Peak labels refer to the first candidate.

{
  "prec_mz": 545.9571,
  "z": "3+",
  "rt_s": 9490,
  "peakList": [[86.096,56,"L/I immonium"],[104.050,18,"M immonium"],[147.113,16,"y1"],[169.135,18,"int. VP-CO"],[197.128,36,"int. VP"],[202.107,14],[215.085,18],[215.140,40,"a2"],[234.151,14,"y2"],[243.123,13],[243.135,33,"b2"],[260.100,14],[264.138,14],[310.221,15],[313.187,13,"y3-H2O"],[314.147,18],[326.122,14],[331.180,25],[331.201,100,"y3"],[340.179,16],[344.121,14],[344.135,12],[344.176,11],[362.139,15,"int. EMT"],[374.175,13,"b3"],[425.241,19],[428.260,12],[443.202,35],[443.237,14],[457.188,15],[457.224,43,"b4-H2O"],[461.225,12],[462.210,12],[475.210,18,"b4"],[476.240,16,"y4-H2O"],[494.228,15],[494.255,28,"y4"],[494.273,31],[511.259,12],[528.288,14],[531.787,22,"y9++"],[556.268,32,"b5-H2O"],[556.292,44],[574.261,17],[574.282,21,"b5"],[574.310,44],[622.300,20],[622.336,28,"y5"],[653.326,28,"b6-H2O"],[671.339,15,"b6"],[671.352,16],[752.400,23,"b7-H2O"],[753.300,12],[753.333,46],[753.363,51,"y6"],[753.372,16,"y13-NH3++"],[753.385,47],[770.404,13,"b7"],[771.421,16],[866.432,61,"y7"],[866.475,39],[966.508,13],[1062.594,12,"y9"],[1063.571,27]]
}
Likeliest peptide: IEMTVPVLMQYPSK
Chance of being right: 99%
Lower-ranked matches: nothing close
PTMs: none | Calculated mass: 1634.8412 Da | Precursor error: +5.1 ppm | Backbone bonds with an ion: 12 of 13 | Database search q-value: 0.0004 | Residues the ladder does not order: I1-E2

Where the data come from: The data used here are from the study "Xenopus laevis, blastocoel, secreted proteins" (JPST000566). Origin (species): Xenopus laevis. NanoLC-MS/MS with miniaturized spray columns on Orbitrap Fusion Lumos, TripleTOF 5600 or Q Exactive. Proteins were subjected to digestion with trypsin.